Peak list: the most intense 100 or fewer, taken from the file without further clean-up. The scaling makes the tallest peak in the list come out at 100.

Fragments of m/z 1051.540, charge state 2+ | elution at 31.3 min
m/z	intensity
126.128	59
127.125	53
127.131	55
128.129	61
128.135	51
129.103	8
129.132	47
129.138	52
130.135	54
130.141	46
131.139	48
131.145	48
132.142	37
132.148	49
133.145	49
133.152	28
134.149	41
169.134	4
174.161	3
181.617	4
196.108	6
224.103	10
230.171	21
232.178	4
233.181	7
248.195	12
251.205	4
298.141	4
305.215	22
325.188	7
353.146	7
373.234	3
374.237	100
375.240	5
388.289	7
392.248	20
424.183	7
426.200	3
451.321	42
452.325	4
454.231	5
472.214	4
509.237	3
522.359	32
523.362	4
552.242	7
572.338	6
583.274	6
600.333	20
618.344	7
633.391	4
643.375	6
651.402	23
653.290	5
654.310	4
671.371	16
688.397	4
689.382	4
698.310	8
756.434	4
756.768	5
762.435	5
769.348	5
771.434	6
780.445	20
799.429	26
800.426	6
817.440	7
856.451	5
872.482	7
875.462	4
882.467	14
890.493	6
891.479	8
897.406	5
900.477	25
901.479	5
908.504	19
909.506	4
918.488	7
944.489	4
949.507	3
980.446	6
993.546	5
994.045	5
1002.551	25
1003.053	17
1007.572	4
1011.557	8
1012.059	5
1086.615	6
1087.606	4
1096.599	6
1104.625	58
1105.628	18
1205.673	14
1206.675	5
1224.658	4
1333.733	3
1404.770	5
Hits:
1. [TMTpro]-S[Phospho]PEAQTPVQEEAK[TMTpro], confident, 99%
Formula: C75[13C]14H147N18[15N]4O33P
Calculated monoisotopic mass: 2101.0590 Da
Share of listed intensity explained: 78%
Bonds covered: 11 of 12
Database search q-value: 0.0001
Observed mass: 2101.065 Da
Residues the ladder does not order: P2-E3
Peaks accounted for:
126.13 reporter
127.13 reporter
127.13 reporter
128.13 reporter
128.14 reporter
129.13 reporter
129.14 reporter
130.14 reporter
130.14 reporter
131.14 reporter
131.15 reporter
132.14 reporter
132.15 reporter
133.15 reporter
133.15 reporter
134.15 reporter
298.14 internal PEA
305.22 cleaved tag
325.19 internal PVQ
426.20 internal PEAQ
451.32 y1
452.33 y1 isotope
454.23 internal PVQE
472.21 b1
522.36 y2
523.36 y2 isotope
583.27 internal PVQEE
600.33 b3-H3PO4
633.39 y3-H2O
651.40 y3
654.31 internal PVQEEA
671.37 b4-H3PO4
698.31 b3
762.44 y4-H2O
769.35 b4
780.45 y4
799.43 b5-H3PO4
800.43 b5-H3PO4 isotope
890.49 y5-H2O
891.48 y5-NH3
897.41 b5
900.48 b6-H3PO4
901.48 b6-H3PO4 isotope
908.50 y5
909.51 y5 isotope
980.45 b6-H2O
1002.55 prec-H3PO4 2+
1003.05 prec-H3PO4 2+ isotope
1007.57 y6
1086.62 y7-H2O
1096.60 b8-H3PO4
1104.63 y7
1105.63 y7 isotope
1205.67 y8
1206.68 y8 isotope
1224.66 b9-H3PO4
1333.73 y9
1404.77 y10

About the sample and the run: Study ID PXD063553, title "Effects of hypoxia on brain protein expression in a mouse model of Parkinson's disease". Material from Mus musculus was analysed. Experimental condition: strain: C57BL/6J; material: substantia nigra; extract: phosphopeptide enrichment (Fe-NTA); method: TMTpro multiplex, Orbitrap LC-MS/MS; mixed conditions: alpha-synuclein monomer or preformed fibril injection, normoxia (21% oxygen) or hypoxia (11% oxygen). The peptides result from digestion with trypsin. The experiment used HCD for fragmentation.